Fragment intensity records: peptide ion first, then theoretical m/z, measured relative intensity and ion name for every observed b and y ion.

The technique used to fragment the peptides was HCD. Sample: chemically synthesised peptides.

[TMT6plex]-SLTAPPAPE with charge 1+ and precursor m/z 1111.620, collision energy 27
245.113=3 y2
317.202=2 b1
413.203=2 y4
430.286=5 b2
510.256=98 y5
531.334=20 b3
581.293=4 y6
602.371=100 b4
699.424=13 b5
796.477=1 b6
867.514=41 b7

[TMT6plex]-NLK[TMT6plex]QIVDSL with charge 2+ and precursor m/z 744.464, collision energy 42
132.102=4 y1
219.134=8 y2
344.213=45 b1
457.297=20 b2
471.810=100 b4++
528.352=37 b5++
577.887=11 b6++
635.400=36 b7++
678.916=3 b8++
814.555=3 b3
942.614=4 b4
1031.630=2 y7
1055.698=1 b5

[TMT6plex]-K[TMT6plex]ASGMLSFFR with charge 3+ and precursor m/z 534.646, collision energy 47
175.119=95 y1
294.218=15 b1++
322.187=10 y2
329.736=6 b2++
373.252=19 b3++
401.763=65 b4++
467.283=100 b5++
469.256=8 y3
523.825=41 b6++
556.288=13 y4
567.341=24 b7++
587.428=5 b1
669.372=10 y5
714.410=4 b9++
800.412=3 y6
802.519=5 b4
857.434=7 y7
933.559=9 b5
944.466=8 y8
1015.503=12 y9

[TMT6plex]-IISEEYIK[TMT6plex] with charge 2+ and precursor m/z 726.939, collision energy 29
343.254=100 b1
376.276=69 y1
456.338=63 b2
489.360=26 y2
543.370=19 b3
652.423=38 y3
672.413=27 b4
781.466=29 y4
801.456=36 b5
910.508=14 y5
964.519=25 b6
997.540=54 y6
1077.603=26 b7
1110.624=72 y7

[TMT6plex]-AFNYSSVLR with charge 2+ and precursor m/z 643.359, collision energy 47
175.119=100 y1
288.203=8 y2
301.207=41 b1
387.271=3 y3
448.276=21 b2
474.303=4 y4
561.336=6 y5
562.319=51 b3
724.399=3 y6
725.382=11 b4
812.414=11 b5
838.442=2 y7
899.446=7 b6
985.510=2 y8

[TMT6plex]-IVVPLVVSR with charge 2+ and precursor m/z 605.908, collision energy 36
175.119=35 y1
262.151=6 y2
335.716=2 y6++
343.254=50 b1
361.219=5 y3
442.323=53 b2
460.288=3 y4
541.391=92 b3
573.372=3 y5
638.444=3 b4
670.425=67 y6
751.528=69 b5
769.493=38 y7
850.596=44 b6
868.561=100 y8
949.665=12 b7
1036.697=13 b8

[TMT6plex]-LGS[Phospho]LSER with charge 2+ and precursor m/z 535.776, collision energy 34
175.119=100 y1
304.162=8 y2
343.254=16 b1
391.194=11 y3
400.276=9 b2
504.278=30 y4
896.433=6 b6

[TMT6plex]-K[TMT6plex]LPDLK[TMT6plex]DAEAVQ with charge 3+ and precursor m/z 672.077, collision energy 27
147.076=86 y1
246.145=25 y2
294.218=7 b1++
317.182=7 y3
350.760=32 b2++
456.800=100 b4++
513.342=4 b5++
517.262=4 y5
587.428=4 b1
657.859=4 y10++
691.971=7 b6++
700.512=4 b2
749.484=18 b7++
785.003=7 b8++
849.524=18 b9++
885.042=43 b10++
934.577=64 b11++
1102.631=14 y8

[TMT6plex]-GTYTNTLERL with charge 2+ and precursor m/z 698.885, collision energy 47
132.102=6 y1
287.192=51 b1
288.203=67 y2
388.239=92 b2
417.246=29 y3
530.330=8 y4
551.303=98 b3
631.377=7 y5
633.338=3 b9++
652.350=76 b4
745.420=8 y6
766.393=100 b5
846.468=6 y7
867.441=34 b6
980.525=4 b7
1009.531=6 y8
1109.568=9 b8

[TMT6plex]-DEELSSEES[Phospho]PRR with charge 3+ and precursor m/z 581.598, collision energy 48
175.119=69 y1
214.640=16 y3++
345.197=47 b1
428.273=3 y3
474.240=80 b2
603.282=100 b3
716.366=14 b4
803.398=6 b5
890.430=2 b6

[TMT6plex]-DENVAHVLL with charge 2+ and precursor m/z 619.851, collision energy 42
245.186=3 y2
345.197=5 b1
448.227=17 b6++
474.240=8 b2
588.283=49 b3
687.351=56 b4
758.388=100 b5
895.447=2 b6